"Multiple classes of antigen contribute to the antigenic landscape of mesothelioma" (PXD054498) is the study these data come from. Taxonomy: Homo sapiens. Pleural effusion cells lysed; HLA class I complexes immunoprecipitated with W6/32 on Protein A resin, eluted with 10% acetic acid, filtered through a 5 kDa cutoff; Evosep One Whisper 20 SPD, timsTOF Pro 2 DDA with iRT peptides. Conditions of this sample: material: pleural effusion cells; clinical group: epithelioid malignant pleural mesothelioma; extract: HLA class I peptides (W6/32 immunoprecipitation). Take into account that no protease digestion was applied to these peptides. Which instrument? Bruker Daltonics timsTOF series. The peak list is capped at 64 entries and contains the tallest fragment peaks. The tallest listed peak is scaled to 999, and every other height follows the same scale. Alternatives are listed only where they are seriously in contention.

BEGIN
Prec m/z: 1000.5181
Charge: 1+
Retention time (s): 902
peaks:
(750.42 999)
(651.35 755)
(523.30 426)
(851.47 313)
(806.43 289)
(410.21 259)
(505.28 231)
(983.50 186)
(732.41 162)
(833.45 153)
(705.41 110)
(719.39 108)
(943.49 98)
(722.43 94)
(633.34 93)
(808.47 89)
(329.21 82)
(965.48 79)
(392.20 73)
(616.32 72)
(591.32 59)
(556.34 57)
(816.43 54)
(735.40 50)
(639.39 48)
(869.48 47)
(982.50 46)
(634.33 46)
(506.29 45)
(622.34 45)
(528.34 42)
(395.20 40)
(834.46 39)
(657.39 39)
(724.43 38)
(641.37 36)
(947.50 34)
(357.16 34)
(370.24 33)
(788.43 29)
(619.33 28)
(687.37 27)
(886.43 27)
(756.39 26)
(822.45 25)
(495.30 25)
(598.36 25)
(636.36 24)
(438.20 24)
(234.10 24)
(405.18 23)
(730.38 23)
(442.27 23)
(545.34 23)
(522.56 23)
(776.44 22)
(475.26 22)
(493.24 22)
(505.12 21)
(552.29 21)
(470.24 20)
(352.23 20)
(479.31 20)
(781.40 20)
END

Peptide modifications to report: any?
Nope.

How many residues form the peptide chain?
The peptide is 9 residues long.

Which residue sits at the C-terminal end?
M, methionine.

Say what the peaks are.
- y5, 591.32
- y6 +K, 719.39
- y7 +S, 806.43
- y8 +H, 943.49
- b4, 410.21
- b5 +L, 523.30
- b6 +Q, 651.35
- b7 +V, 750.42
- b8 +T, 851.47
- y7-H2O, 788.43
- b4-H2O, 392.20
- b5-H2O, 505.28
- b6-H2O, 633.34
- b6-NH3, 634.33
- b7-H2O, 732.41
- b8-H2O, 833.45
- a5, 495.30
- a7, 722.43
- precursor-H2O, 982.50
- precursor-NH3, 983.50
- SKL internal, 329.21
- KLQ internal, 370.24
- LQVT internal, 442.27
- b8-H2O isotope, 834.46

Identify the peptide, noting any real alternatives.
GHSKLQVTM
Est. probability: 99%
Other contenders: none found